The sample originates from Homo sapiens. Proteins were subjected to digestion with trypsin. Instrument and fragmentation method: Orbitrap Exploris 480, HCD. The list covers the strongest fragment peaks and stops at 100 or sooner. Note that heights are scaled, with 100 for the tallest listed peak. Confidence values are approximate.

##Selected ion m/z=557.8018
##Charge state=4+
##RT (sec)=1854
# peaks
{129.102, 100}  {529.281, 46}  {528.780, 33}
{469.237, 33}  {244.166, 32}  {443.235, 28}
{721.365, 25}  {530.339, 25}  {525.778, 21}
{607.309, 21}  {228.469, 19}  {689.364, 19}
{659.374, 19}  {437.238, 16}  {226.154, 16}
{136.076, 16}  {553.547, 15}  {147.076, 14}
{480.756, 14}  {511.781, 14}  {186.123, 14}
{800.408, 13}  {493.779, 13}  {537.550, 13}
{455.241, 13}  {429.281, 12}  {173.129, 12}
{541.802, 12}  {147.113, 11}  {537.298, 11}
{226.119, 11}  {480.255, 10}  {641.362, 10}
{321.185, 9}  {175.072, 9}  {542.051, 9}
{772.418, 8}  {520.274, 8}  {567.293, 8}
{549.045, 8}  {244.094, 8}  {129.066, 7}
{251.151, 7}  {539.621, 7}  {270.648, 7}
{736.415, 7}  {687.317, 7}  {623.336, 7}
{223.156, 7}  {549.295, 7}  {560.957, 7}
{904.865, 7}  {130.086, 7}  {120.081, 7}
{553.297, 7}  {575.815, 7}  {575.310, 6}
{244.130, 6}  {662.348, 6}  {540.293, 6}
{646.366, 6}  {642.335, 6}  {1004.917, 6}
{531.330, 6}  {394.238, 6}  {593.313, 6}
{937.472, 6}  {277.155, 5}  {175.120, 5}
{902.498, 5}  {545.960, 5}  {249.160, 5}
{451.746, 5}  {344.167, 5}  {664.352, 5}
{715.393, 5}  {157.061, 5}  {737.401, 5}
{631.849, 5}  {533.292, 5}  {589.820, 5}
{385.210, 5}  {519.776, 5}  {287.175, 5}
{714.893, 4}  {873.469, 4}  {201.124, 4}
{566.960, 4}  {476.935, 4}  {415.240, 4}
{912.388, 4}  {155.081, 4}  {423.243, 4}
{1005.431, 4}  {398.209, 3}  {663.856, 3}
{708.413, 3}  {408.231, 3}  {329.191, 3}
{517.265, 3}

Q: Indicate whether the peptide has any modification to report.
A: Yes, the following: oxidation on M6.

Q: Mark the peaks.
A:
- 147.113: y1
- 244.166: y2
- 429.281: y4
- 530.339: y5
- 659.374: y6
- 394.238: y7^2+
- 902.498: y8
- 451.746: y8^2+
- 589.820: y10^2+
- 646.366: y11^2+
- 714.893: y12^2+
- 476.935: y12^3+
- 443.235: b4
- 540.293: b5
- 270.648: b5^2+
- 687.317: b6
- 344.167: b6^2+
- 800.408: b7
- 937.472: b8
- 469.237: b8^2+
- 525.778: b9^2+
- 607.309: b10^2+
- 663.856: b11^2+
- 721.365: b12^2+
- 566.960: b14^3+
- 662.348: b17^3+
- 129.102: y1-18
- 130.086: y1-17
- 226.154: y2-18
- 641.362: y6-18
- 321.185: y6-18^2+
- 736.415: b7-64
- 873.469: b8-64
- 517.265: b9-17^2+
- 415.240: a4
- 772.418: a7
- 541.802: prec-64^4+
- 553.297: prec-18^4+
- 553.547: prec-17^4+
- 520.274: internal YLDK
- 136.076: imm(Y)
- 542.051: prec-64^4+ 13C
- 567.293: b14^3+ 13C
- 664.352: b11^2+ 13C
- 715.393: y12^2+ 13C

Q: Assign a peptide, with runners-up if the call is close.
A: RTGQPM[+15.9949]IHIYLDKETGKPK (confidence 99%)

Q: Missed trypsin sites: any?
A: 2, C-terminal to R1 and K13.

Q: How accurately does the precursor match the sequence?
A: By calculation the m/z is 557.8019, which means an error of -0.1 ppm.